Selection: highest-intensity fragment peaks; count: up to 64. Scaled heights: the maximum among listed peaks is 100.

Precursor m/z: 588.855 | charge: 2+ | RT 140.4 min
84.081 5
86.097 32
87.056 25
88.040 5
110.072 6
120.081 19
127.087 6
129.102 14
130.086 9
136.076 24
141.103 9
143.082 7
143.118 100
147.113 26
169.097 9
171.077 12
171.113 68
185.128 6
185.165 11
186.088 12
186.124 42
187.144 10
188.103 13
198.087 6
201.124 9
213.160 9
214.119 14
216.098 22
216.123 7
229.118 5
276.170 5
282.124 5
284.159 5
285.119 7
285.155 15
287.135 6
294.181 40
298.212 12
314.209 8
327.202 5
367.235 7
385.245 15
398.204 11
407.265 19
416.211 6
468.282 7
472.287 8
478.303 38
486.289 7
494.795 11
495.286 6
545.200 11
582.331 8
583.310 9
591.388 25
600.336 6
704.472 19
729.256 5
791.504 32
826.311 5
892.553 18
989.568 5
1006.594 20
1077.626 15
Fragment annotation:
y(1) +K: 147.11
y(2) +F: 294.18
y(3) +L: 407.27
y(4) +A: 478.30
y(5) +I: 591.39
y(6) +L: 704.47
y(7) +S: 791.50
y(8) +T: 892.55
y(9) +N: 1006.59
y(10) +A: 1077.63
b(2) +VA: 171.11
b(3) +N: 285.16
y(1)-H2O: 129.10
y(1)-NH3: 130.09
y(2)-H2O: 276.17
y(9)-NH3: 989.57
y(9)-H2O 2+: 494.80
y(9)-NH3 2+: 495.29
a(2): 143.12
int. IA: 185.13
int. AN: 186.09
int. NT-CO: 188.10
int. NT-H2O: 198.09
int. SL: 201.12
int. NT: 216.10
int. ANT: 287.14
int. LIA: 298.21
int. SLI: 314.21
int. SLIA: 385.25
int. NTSL: 416.21
Imm-K-NH3: 84.08
Imm-L/I: 86.10
Imm-N: 87.06
Imm-F: 120.08
Likeliest peptide: VANTSLIALFK (confidence 0.99)
Mods: none | Calculated monoisotopic mass: 1175.6914 Da | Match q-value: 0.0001 | From protein: Small ribosomal subunit protein uS12 (rps-23, Q19877) | Location: 125-135 | Protein's organism: Caenorhabditis elegans | Precursor neutral mass: 1175.695 Da

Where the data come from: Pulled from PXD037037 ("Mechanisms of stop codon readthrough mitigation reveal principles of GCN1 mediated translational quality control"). Species in the dataset: Caenorhabditis elegans and Homo sapiens. Protease for the digest: trypsin. Run on Q Exactive HF, fragmented with HCD.